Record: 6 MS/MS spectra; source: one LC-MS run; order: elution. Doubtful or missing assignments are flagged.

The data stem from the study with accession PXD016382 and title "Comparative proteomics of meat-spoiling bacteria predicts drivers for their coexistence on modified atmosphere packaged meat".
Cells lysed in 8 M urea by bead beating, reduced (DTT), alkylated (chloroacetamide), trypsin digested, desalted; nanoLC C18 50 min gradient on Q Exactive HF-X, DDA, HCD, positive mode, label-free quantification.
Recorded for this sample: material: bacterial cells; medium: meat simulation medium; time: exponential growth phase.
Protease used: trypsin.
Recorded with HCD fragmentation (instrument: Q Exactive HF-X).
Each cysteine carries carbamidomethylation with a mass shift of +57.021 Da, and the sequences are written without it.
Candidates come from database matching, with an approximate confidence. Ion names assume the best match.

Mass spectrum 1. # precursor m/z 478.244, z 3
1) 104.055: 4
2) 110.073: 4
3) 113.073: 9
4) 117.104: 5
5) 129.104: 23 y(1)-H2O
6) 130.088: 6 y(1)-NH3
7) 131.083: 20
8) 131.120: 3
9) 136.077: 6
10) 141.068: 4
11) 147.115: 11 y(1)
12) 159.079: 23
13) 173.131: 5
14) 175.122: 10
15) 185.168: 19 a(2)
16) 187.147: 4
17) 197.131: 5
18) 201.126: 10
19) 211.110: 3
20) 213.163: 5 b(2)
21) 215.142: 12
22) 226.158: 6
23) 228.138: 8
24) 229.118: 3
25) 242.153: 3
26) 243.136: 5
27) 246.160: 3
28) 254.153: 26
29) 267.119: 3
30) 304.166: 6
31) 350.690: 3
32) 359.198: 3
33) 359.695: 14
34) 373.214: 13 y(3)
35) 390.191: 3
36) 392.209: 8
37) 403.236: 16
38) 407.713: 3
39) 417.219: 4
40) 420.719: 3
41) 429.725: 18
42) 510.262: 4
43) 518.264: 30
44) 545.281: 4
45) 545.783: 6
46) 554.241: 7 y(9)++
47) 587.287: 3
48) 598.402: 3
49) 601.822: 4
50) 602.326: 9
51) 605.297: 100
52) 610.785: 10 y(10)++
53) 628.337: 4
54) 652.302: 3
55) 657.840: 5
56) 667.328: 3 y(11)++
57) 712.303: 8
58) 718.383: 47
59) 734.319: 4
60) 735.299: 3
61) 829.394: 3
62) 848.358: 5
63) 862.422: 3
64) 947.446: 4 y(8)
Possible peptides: {"VILCDSEKDPEK": "very likely"}
Intensity explained: 16%
Bonds covered: 6 of 11

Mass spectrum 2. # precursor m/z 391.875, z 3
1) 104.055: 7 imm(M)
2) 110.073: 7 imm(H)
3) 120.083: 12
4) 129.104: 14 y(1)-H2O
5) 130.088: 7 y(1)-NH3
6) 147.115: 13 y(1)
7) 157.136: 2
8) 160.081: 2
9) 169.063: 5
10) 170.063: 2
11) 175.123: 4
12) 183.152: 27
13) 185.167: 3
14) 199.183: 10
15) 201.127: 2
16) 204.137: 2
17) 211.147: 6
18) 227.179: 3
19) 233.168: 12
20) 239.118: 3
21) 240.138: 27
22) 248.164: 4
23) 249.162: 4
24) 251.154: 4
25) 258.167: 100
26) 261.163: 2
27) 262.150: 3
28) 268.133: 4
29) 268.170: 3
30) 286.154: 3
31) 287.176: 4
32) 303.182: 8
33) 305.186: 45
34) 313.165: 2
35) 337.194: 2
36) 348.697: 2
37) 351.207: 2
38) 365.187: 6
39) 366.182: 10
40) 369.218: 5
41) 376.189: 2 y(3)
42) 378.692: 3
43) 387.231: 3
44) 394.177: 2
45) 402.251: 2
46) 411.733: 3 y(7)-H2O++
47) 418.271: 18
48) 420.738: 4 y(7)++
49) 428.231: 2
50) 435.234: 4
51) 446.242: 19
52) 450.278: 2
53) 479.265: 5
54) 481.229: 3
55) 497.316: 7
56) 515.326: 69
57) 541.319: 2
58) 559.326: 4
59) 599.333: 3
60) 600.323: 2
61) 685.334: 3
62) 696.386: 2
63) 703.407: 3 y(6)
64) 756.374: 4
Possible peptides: {"MTTHTLINDK": "very likely"}
Intensity explained: 11%
Bonds covered: 4 of 9

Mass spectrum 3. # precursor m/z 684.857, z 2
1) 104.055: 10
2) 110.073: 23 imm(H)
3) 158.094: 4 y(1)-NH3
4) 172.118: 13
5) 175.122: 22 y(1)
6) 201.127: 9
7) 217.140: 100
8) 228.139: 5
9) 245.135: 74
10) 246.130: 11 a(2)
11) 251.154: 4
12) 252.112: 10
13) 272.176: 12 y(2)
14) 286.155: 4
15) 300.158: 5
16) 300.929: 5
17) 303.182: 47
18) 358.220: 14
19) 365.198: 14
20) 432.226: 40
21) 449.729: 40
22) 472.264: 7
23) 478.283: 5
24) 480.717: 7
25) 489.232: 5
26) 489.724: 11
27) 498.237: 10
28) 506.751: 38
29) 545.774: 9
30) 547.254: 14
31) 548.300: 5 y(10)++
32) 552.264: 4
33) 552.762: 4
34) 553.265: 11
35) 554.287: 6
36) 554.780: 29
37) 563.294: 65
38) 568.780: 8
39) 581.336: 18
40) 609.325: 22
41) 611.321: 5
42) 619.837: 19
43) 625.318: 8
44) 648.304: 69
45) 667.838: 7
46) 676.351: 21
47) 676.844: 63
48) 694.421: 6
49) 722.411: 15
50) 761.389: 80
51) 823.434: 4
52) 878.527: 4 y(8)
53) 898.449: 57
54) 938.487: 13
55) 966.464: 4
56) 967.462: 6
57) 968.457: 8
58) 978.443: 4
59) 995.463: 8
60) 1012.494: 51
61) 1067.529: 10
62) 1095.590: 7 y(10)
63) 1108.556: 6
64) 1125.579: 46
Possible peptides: {"CLGCGHSVLIPR": "very likely"}
Intensity explained: 7%
Bonds covered: 4 of 11
Taxon: Brochothrix thermosphacta
Further peaks fit a co-eluting peptide: MILNHLTDEQR, charge 2, m/z 685.36; its peaks: b(2) 245.135, y(2) 303.182, b(3) 358.220, y(3) 432.226, b(4) 472.264, y(4) 547.254, b(5) 609.325, y(5) 648.304, b(6) 722.411, y(6) 761.389, y(7) 898.449, b(8) 938.487, y(8) 1012.494, b(9) 1067.529, y(9) 1125.579

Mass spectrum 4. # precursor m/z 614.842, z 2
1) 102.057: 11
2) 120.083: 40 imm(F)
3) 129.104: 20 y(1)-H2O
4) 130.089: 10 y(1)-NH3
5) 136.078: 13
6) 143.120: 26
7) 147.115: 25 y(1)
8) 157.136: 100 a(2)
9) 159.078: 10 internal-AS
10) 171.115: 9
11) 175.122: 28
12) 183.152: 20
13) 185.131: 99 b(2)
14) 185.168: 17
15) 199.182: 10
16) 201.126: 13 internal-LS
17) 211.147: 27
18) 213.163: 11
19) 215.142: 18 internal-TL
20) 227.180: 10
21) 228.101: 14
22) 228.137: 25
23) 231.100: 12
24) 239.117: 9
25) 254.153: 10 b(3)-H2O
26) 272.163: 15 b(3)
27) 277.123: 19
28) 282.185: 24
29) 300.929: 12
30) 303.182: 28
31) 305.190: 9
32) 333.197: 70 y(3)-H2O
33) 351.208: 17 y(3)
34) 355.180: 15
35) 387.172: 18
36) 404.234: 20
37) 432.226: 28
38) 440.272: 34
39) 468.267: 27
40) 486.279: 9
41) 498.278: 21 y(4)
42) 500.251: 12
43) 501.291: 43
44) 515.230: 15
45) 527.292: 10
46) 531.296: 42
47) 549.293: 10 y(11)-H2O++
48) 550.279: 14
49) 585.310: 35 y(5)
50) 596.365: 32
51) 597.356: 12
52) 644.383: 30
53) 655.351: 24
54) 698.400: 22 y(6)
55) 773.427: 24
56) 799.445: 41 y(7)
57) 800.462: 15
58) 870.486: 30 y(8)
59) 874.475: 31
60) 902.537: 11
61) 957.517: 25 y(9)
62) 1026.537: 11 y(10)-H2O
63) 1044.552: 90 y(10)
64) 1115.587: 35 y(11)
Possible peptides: {"IASSATLSFGFK": "near certain"}
Intensity explained: 49%
Bonds covered: 10 of 11
Taxon: Brochothrix thermosphacta

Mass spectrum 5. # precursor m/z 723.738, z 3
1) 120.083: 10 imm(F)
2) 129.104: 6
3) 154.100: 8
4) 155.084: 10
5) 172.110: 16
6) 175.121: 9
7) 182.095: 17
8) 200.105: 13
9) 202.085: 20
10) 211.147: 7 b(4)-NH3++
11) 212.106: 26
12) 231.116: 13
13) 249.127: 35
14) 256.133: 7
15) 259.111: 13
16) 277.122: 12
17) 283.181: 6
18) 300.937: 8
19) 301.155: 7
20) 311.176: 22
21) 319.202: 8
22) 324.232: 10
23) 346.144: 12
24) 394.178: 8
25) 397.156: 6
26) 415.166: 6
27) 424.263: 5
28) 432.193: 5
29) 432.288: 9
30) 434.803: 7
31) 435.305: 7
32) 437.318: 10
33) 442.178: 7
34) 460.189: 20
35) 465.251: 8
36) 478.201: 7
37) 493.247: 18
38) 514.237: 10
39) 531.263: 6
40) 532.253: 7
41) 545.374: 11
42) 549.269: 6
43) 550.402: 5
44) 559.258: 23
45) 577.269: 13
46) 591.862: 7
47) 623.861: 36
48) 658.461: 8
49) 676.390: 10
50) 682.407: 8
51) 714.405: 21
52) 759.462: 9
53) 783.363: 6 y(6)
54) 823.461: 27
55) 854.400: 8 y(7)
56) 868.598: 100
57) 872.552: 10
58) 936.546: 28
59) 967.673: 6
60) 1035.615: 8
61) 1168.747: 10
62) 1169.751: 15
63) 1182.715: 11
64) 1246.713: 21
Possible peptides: {"KIPVYAFVGQVLAYDEQTK": "toss-up"}

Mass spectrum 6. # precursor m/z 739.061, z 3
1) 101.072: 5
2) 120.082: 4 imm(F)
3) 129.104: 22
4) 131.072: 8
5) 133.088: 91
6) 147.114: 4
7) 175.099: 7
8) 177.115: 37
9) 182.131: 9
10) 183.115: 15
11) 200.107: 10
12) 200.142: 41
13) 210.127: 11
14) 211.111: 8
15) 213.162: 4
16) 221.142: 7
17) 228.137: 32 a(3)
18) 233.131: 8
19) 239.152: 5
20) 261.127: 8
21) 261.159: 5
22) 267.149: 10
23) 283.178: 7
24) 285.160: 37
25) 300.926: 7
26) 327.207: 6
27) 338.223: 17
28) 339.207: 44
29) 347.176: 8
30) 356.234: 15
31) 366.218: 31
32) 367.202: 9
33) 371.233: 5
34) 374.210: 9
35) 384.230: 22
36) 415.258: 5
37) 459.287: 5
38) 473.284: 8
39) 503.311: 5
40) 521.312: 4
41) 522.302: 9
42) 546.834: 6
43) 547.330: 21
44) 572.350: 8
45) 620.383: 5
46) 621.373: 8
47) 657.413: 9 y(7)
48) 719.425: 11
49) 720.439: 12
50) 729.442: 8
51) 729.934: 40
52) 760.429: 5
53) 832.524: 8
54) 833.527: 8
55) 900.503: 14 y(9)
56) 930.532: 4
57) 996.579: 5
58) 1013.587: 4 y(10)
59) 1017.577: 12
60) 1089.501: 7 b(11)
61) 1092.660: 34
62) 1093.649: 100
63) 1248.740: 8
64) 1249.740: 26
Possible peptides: {"TPGFSGADLENLLNEGALVAAR": "toss-up"}